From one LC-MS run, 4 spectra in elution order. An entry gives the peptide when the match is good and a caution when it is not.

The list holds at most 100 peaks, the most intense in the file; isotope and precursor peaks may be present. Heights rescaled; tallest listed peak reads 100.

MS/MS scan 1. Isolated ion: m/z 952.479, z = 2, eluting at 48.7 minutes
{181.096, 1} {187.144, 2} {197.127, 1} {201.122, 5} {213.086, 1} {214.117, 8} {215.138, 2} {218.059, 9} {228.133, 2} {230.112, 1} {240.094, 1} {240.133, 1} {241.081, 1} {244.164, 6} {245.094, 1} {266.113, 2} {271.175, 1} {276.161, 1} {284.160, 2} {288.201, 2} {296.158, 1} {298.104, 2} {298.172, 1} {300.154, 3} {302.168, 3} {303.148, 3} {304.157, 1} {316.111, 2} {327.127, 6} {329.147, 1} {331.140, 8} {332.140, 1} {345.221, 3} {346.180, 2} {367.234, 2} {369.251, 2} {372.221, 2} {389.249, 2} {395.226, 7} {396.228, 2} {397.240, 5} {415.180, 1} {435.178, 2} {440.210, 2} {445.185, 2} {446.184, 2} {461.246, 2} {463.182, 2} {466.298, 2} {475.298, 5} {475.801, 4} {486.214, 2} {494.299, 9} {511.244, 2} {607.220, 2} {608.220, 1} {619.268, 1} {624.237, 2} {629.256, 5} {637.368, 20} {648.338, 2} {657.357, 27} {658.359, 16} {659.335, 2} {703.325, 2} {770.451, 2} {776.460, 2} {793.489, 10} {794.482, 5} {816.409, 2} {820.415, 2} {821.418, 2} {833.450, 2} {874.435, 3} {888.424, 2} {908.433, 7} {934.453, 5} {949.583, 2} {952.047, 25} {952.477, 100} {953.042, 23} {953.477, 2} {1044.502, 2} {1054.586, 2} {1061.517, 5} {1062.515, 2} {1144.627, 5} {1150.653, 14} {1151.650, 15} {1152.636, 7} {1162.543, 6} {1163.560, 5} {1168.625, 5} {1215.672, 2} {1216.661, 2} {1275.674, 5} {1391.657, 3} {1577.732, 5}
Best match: AAAIDADLTSTGLQDDAVR at M+1 - 70%; another sequence or form - 30%
Peak annotations: 214.117 (b3), 345.221 (y3), 703.325 (y6), 816.409 (y7), 1044.502 (y10-NH3), 1061.517 (y10), 1062.515 (y10 13C), 1162.543 (y11), 1275.674 (y12)

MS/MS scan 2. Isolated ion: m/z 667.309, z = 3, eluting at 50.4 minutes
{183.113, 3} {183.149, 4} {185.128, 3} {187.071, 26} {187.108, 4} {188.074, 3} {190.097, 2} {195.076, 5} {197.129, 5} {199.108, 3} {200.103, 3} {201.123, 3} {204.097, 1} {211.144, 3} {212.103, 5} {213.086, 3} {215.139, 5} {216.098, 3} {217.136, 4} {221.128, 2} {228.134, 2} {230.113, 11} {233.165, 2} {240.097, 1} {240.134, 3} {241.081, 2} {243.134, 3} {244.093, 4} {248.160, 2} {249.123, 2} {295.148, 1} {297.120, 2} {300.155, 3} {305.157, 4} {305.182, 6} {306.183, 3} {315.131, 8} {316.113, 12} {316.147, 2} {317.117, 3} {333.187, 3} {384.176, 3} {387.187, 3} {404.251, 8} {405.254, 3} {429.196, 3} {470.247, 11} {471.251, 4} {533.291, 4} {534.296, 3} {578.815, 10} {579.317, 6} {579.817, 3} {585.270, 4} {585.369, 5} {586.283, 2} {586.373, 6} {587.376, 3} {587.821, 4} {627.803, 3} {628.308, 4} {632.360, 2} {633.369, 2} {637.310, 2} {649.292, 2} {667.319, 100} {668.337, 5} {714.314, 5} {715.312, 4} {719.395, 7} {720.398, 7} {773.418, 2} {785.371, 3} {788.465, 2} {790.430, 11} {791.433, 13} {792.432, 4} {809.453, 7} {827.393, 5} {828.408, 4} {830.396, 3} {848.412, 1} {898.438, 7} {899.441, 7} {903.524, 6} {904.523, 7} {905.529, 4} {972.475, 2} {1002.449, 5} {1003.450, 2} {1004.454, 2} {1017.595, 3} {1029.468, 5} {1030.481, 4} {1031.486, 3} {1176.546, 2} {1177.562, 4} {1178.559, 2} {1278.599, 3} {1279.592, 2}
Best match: TQFSQQ[Deamidated]TFMAIEDHTGR at M+2 - 45%; TQFSQ[Deamidated]QTFMAIEDHTGR at M+2 - 40%; TQFSQQTFMAIEDHTGR at M+3 - 5%
Peak annotations (top candidate): 212.103 (b2-H2O), 213.086 (b2-NH3), 230.113 (b2), 333.187 (y3), 470.247 (y4), 471.251 (y4 13C), 585.270 (y5), 714.314 (y6), 715.312 (y6 13C), 827.393 (y7), 898.438 (y8), 899.441 (y8 13C), 1029.468 (y9), 1030.481 (y9 13C), 1031.486 (y9 13C2), 1176.546 (y10)

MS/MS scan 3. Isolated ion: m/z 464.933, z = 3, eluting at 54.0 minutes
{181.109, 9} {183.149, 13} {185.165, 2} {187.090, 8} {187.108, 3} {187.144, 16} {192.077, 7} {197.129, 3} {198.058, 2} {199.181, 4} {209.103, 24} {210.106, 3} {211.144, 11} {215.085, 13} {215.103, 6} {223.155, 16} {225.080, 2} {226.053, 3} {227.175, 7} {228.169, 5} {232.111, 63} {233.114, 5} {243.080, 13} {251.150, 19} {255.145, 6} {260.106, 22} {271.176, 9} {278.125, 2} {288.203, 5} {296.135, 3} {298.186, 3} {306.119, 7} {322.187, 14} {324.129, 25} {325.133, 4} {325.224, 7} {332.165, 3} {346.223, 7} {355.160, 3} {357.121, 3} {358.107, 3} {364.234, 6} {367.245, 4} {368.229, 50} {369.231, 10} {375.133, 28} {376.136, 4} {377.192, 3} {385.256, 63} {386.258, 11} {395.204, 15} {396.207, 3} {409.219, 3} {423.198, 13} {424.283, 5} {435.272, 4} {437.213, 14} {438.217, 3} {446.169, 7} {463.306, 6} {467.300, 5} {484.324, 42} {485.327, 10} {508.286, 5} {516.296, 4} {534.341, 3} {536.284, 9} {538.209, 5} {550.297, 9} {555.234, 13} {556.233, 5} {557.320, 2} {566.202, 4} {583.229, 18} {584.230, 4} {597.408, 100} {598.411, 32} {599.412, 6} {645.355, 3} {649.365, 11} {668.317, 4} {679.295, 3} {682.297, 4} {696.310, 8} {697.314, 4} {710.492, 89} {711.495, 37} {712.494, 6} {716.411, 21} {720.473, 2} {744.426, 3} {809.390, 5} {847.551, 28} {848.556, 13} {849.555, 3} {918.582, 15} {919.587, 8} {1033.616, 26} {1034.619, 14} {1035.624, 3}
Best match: VC[Carbamidomethyl]VDAHLLVPLR at M+1 - 99%
Peak annotations: 181.109 (int(AH-CO)), 183.149 (int(PL-CO)), 187.108 (int(VD-CO)), 197.129 (int(VP)), 199.181 (int(LL-CO)), 209.103 (int(AH)), 210.106 (int(AH) 13C), 211.144 (int(PL)), 215.103 (int(VD)), 223.155 (int(HL-CO)), 227.175 (int(LL)), 232.111 (a2), 233.114 (a2 13C), 251.150 (int(HL)), 260.106 (b2), 271.176 (y2-NH3), 288.203 (y2), 322.187 (int(AHL)), 324.129 (int(DAH)), 325.133 (int(DAH) 13C), 364.234 (int(HLL)), 367.245 (y3-H2O), 368.229 (y3-NH3), 369.231 (y3-NH3 13C), 375.133 (int(C[Carbamidomethyl]VD)), 376.136 (int(C[Carbamidomethyl]VD) 13C), 385.256 (y3), 386.258 (y3 13C), 423.198 (int(VDAH)), 424.283 (y7++), 435.272 (int(AHLL)), 437.213 (int(DAHL)), 438.217 (int(DAHL) 13C), 446.169 (int(C[Carbamidomethyl]VDA)), 463.306 (int(HLLV)), 467.300 (y4-NH3), 484.324 (y4), 485.327 (y4 13C), 597.408 (y5), 598.411 (y5 13C), 599.412 (y5 13C2), 682.297 (b6), 710.492 (y6), 711.495 (y6 13C), 712.494 (y6 13C2), 847.551 (y7), 848.556 (y7 13C), 849.555 (y7 13C2), 918.582 (y8), 919.587 (y8 13C), 1033.616 (y9), 1034.619 (y9 13C), 1035.624 (y9 13C2)

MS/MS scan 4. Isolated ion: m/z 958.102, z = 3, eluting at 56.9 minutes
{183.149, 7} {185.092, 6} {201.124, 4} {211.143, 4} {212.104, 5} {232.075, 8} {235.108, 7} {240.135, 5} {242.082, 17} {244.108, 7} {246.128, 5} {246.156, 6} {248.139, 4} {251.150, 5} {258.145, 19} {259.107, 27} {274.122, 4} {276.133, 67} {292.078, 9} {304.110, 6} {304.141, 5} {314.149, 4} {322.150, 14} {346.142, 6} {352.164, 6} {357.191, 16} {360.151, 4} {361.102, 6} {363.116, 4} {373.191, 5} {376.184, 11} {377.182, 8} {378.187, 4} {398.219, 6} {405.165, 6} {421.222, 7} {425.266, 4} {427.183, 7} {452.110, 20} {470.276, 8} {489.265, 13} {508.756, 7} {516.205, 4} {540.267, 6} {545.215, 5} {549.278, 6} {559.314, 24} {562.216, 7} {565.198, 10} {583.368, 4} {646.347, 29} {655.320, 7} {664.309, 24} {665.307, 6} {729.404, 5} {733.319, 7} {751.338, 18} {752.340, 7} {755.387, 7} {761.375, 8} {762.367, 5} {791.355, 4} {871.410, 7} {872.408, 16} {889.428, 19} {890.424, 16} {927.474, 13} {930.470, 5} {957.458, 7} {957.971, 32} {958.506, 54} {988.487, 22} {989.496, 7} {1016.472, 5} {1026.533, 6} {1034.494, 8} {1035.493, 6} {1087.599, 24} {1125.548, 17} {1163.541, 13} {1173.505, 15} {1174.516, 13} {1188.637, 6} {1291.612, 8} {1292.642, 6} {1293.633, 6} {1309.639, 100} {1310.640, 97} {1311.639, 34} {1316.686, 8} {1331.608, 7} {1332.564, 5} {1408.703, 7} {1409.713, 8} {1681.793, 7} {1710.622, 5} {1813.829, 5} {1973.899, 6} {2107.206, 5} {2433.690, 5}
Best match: FQTSDFTAC[Carbamidomethyl]MC[Carbamidomethyl]LVPSHVQDSPSVEK at M+2 - 90%
Peak annotations: 185.092 (int(PS)), 232.075 (int(AC[Carbamidomethyl])), 246.128 (int(C[Carbamidomethyl]L-CO)), 248.139 (a2), 258.145 (y2-H2O), 259.107 (b2-NH3), 274.122 (int(C[Carbamidomethyl]L)), 276.133 (b2), 292.078 (int(C[Carbamidomethyl]M)), 304.141 (int(PSH-H2O)), 322.150 (int(PSH)), 360.151 (b3-NH3), 363.116 (int(AC[Carbamidomethyl]M)), 373.191 (int(C[Carbamidomethyl]LV)), 377.182 (b3), 378.187 (b3 13C), 405.165 (int(MC[Carbamidomethyl]L)), 421.222 (int(VPSH)), 452.110 (int(C[Carbamidomethyl]MC[Carbamidomethyl])), 549.278 (int(PSHVQ)), 559.314 (y5), 562.216 (b5-NH3), 646.347 (y6), 655.320 (y12++), 761.375 (y7), 871.410 (y8-H2O), 872.408 (y8-NH3), 889.428 (y8), 890.424 (y8 13C), 988.487 (y9), 989.496 (y9 13C), 1125.548 (y10), 1291.612 (y12-H2O), 1309.639 (y12), 1310.640 (y12 13C), 1311.639 (y12 13C2), 1408.703 (y13), 1409.713 (y13 13C), 1681.793 (y15)

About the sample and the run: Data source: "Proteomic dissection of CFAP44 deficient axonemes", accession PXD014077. The sample is from Leishmania mexicana MHOM/GT/2001/U1103. Experimental condition: strain: MHOM/GT/2001/U1103 Cas9 T7; material: flagellar skeletons (axonemes) of promastigotes; genotype: parental (Cas9 T7); extract: detergent- and salt-insoluble flagellar skeleton fraction. The peptides result from digestion with trypsin. MS instrument: Q Exactive | fragmentation: HCD.